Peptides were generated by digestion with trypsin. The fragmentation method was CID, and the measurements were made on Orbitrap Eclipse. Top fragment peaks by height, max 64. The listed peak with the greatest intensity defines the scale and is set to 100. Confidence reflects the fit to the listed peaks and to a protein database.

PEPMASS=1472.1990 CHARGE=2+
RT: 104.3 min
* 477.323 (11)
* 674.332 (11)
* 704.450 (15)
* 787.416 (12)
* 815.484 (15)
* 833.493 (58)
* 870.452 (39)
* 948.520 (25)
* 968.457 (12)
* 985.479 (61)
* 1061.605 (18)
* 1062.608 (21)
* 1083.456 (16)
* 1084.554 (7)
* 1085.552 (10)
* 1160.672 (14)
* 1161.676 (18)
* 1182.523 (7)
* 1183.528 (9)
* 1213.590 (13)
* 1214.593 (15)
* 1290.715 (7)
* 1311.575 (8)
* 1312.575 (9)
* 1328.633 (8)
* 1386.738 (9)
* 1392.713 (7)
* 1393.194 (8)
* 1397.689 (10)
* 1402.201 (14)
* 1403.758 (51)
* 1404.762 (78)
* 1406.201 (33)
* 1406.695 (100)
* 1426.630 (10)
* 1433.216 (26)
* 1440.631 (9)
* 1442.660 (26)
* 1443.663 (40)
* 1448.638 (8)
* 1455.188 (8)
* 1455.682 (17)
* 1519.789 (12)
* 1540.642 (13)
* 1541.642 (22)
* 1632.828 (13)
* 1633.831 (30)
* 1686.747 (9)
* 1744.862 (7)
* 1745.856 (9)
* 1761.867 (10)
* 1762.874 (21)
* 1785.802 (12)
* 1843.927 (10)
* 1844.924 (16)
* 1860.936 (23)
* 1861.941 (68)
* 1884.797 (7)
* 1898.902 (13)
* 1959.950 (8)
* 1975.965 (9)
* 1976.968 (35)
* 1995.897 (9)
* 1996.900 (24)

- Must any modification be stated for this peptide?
  Yes, it is modified: a TMT 6/10/11-plex tag on the N-terminus, phosphorylation on T6 and a TMT 6/10/11-plex tag on K21.

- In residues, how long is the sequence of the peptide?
  A total of 21 residues.

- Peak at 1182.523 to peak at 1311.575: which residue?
  The gap equals 129.052 and corresponds to glutamate (E), which has a residue mass of 129.043.

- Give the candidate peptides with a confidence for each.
  (tmt)-ESNNLT(ph)DVENDNEVIDENITK(tmt) (prob. 0.99)

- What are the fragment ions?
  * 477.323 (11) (y(2))
* 674.332 (11) (b(4))
* 704.450 (15) (y(4))
* 787.416 (12) (b(5))
* 815.484 (15) (y(5)-H2O)
* 833.493 (58) (y(5))
* 870.452 (39) (b(6)-H3PO4)
* 948.520 (25) (y(6))
* 968.457 (12) (none)
* 985.479 (61) (b(7)-H3PO4)
* 1061.605 (18) (y(7))
* 1062.608 (21) (y(7) iso1)
* 1083.456 (16) (b(7))
* 1084.554 (7) (b(8)-H3PO4)
* 1085.552 (10) (none)
* 1160.672 (14) (y(8))
* 1161.676 (18) (y(8) iso1)
* 1182.523 (7) (b(8))
* 1183.528 (9) (b(8) iso1)
* 1213.590 (13) (b(9)-H3PO4)
* 1214.593 (15) (b(9)-H3PO4 iso1)
* 1290.715 (7) (none)
* 1311.575 (8) (b(9))
* 1312.575 (9) (b(9) iso1)
* 1328.633 (8) (none)
* 1386.738 (9) (y(10)-NH3)
* 1392.713 (7) (none)
* 1393.194 (8) (none)
* 1397.689 (10) (none)
* 1402.201 (14) (none)
* 1403.758 (51) (y(10))
* 1404.762 (78) (y(10) iso1)
* 1406.201 (33) (none)
* 1406.695 (100) (none)
* 1426.630 (10) (none)
* 1433.216 (26) (none)
* 1440.631 (9) (none)
* 1442.660 (26) (b(11)-H3PO4)
* 1443.663 (40) (b(11)-H3PO4 iso1)
* 1448.638 (8) (none)
* 1455.188 (8) (none)
* 1455.682 (17) (none)
* 1519.789 (12) (none)
* 1540.642 (13) (b(11))
* 1541.642 (22) (b(11) iso1)
* 1632.828 (13) (y(12))
* 1633.831 (30) (none)
* 1686.747 (9) (none)
* 1744.862 (7) (none)
* 1745.856 (9) (none)
* 1761.867 (10) (y(13))
* 1762.874 (21) (none)
* 1785.802 (12) (none)
* 1843.927 (10) (y(14)-NH3)
* 1844.924 (16) (y(14)-NH3 iso1)
* 1860.936 (23) (y(14))
* 1861.941 (68) (none)
* 1884.797 (7) (none)
* 1898.902 (13) (none)
* 1959.950 (8) (none)
* 1975.965 (9) (y(15))
* 1976.968 (35) (none)
* 1995.897 (9) (none)
* 1996.900 (24) (none)

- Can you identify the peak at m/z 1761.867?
  m/z 1761.867 is due to y(13), that is, the last 13 residues (ENDNEVIDENITK), charge 1+.

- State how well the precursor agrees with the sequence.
  The computed m/z is 1472.1973; the error is therefore +1.2 ppm.

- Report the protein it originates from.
  SWIB/MDM2 domain-containing protein (PF3D7_0611400, C6KSV9), residues 465 to 485.

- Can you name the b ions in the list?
  b4, b5, b7, b8, b9 and b11.